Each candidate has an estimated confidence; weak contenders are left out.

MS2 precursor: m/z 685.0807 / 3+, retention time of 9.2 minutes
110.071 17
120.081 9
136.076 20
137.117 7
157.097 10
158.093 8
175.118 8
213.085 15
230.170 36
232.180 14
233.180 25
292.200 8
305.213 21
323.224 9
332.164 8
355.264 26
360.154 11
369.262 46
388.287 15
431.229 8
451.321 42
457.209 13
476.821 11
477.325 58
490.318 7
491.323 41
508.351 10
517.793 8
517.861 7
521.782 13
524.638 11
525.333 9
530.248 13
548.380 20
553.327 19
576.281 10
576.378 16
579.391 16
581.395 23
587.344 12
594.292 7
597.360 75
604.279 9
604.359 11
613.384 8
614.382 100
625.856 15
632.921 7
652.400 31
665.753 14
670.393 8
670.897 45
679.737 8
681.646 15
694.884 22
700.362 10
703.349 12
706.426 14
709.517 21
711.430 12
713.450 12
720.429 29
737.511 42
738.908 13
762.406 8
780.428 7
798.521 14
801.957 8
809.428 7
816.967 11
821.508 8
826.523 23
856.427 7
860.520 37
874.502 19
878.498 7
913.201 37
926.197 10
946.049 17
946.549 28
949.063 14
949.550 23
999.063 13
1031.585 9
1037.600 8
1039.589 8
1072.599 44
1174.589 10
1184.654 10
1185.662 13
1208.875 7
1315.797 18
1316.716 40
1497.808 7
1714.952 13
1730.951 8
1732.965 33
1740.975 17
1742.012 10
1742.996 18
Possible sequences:
* (+304.21)-K(+304.21)PFPDFVYK(+304.21), 99%
Mods: a TMTpro tag on the N-terminus, a TMTpro tag on K1 and a TMTpro tag on K9
Molecular formula: C82[13C]21H156N14[15N]6O22
Mass error: -1.3 ppm
Species: Homo sapiens
Measured neutral mass: 2052.220 Da
Order taken from the database: P2-F3, P4-D5
Fragment ions: 120.081 -> imm F; 136.076 -> imm Y; 305.213 -> whole tag; 360.154 -> internal FPD; 369.262 -> b1++; 451.321 -> y1; 457.209 -> internal PFPD; 491.323 -> b3++; 597.360 -> b5++; 604.279 -> internal PFPDF; 614.382 -> y2; 670.897 -> b6++; 709.517 -> a1; 711.430 -> b7-H2O++; 713.450 -> y3; 720.429 -> b7++; 737.511 -> b1; 801.957 -> b8++; 860.520 -> y4; 1072.599 -> y6; 1316.716 -> y8

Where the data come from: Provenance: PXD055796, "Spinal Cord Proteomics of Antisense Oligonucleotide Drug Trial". Organism: Homo sapiens. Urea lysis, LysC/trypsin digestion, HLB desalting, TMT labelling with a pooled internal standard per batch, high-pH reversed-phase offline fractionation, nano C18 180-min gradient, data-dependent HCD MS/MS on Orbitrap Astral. Sample details: run type: fraction series; material: spinal cord tissue; extract: high-pH reversed-phase peptide fraction; fraction: 28. Enzyme: trypsin. Instrument and fragmentation method: Orbitrap Astral, HCD.